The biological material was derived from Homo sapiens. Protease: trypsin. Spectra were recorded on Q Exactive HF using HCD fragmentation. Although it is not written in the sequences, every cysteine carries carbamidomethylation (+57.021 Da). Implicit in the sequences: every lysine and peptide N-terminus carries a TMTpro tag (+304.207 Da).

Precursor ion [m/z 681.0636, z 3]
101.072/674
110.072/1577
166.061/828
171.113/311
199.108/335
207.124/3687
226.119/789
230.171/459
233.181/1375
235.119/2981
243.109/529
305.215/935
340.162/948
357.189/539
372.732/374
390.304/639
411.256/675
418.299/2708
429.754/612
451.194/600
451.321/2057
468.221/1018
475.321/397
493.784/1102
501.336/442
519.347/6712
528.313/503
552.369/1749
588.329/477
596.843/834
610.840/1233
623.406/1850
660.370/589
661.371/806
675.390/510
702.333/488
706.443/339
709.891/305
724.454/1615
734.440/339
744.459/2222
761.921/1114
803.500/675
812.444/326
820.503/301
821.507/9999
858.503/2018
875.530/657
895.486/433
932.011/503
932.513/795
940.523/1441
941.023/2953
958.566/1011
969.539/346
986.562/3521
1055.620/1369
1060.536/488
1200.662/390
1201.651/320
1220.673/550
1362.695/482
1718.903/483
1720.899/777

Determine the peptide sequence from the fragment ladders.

The 3+ precursor at m/z 681.0636 corresponds to a neutral mass of 2040.169 Da.

Series: y; read from: C-terminus; start: water plus a proton (19.018):
y1 451.321: +432.303 = K(+304.21)
y2 552.369: +101.048 = T
y3 623.406: +71.037 = A
y4 724.454: +101.048 = T
y5 821.507: +97.053 = P
y6 958.566: +137.059 = H
y7 1055.620: +97.054 = P
Gap between the last y ion and the whole peptide (MH+): 985.56 = residues left unassigned

b ladder from the N-terminus, baseline proton = 1.007:
b1 418.299: +417.292 = L/I with the terminal +304.21
b2 519.347: +101.048 = T
b4 744.459: +225.112 = a gap consistent with P + Q
b5 858.503: +114.044 = N
b6 986.562: +128.059 = Q
b8 1220.673: +234.111 = a gap consistent with A + Y, or F + S, or H + P

Result: LT[gap 225.112]NQPHPTATK, incomplete where a mass is shown. I and L are not distinguished.

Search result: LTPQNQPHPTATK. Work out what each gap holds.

- PQ: calculated 225.111, observed 225.112
Its calculated mass is 2040.161 Da, and the precursor gives 2040.169.

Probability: 99%
Peak identities: {"imm. Q": 101.072, "imm. H": 110.072, "TP-CO internal": 171.113, "TP internal": 199.108, "PH-CO internal": 207.124, "PQ internal": 226.119, "PH internal": 235.119, "QN internal": 243.109, "intact tag": 305.215, "PQN internal": 340.162, "a1": 390.304, "y5²⁺": 411.256, "b1": 418.299, "y1": 451.321, "PQNQ internal": 468.221, "b2-H2O": 501.336, "b2": 519.347, "y7²⁺": 528.313, "y2": 552.369, "b8²⁺": 610.840, "y3": 623.406, "p-NH3³⁺": 675.390, "PQNQPH internal": 702.333, "y4-H2O": 706.443, "b10²⁺": 709.891, "y4": 724.454, "b4": 744.459, "y11²⁺": 761.921, "y5-H2O": 803.500, "y12²⁺": 812.444, "y5": 821.507, "b5": 858.503, "y6": 958.566, "b6-NH3": 969.539, "b6": 986.562, "y7": 1055.620, "b8": 1220.673}